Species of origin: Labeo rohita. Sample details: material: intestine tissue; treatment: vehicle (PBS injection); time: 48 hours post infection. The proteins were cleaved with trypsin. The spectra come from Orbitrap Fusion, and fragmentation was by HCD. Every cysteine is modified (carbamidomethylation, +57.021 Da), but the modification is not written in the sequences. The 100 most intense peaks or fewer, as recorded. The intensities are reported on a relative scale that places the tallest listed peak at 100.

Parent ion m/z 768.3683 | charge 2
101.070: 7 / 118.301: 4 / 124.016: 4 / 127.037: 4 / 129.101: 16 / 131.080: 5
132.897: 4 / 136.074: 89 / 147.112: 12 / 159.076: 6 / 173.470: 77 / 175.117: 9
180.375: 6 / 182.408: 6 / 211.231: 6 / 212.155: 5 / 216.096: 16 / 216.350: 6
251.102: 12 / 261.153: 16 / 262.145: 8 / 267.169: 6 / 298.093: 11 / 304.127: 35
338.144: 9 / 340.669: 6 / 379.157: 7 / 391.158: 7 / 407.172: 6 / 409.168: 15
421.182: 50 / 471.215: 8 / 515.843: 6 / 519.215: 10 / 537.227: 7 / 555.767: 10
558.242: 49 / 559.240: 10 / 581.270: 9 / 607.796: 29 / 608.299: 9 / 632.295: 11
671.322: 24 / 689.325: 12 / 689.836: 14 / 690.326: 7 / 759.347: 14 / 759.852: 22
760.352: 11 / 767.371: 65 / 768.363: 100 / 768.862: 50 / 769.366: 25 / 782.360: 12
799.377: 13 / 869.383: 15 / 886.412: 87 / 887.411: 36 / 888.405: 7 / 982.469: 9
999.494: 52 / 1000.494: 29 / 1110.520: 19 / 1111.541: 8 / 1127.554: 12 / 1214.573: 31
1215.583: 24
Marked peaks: y(1) 147.112 | y(2) 261.153 | y(3) 421.182 | y(4) 558.242 | y(5) 671.322 | y(6) 799.377 | y(7) 886.412 | y(8) 999.494 | y(9) 1127.554 | y(10) 1214.573 | y(10)^2 607.796 | y(11)^2 689.325 | b(2) 159.076 | b(4) 409.168 | b(5) 537.227 | y(1)-H2O 129.101 | y(6)-NH3 782.360 | y(7)-NH3 869.383 | y(8)-NH3 982.469 | y(9)-NH3 1110.520 | y(9)-NH3^2 555.767 | b(3)-H2O 304.127 | b(4)-H2O 391.158 | b(5)-H2O 519.215 | b(6)-H2O 632.295 | a(2) 131.080 | precursor-H2O^2 759.347 | precursor-NH3^2 759.852 | precursor^2 768.363 | int. SQ 216.096 | int. YS 251.102 | int. HC 298.093 | int. YSQ 379.157 | immonium Q 101.070 | immonium Y 136.074 | y(4) iso1 559.240 | y(10)^2 iso1 608.299 | precursor-NH3^2 iso1 760.352 | precursor^2 iso1 768.862 | precursor^2 iso2 769.366 | y(7) iso1 887.411 | y(8) iso1 1000.494 | y(10) iso1 1215.583
Rank 1: GTYSQLSQLHCNK
P(correct): 0.99
Not ruled out: none in contention
Modified residues: only the fixed ones
Elemental formula: C64H102N20O22S
Calculated mass: 1534.7198 Da
Precursor mass error: +1.4 ppm
Explained intensity: 78%
Bond coverage: 11 of 12
Residues whose order the peaks leave open: G1-T2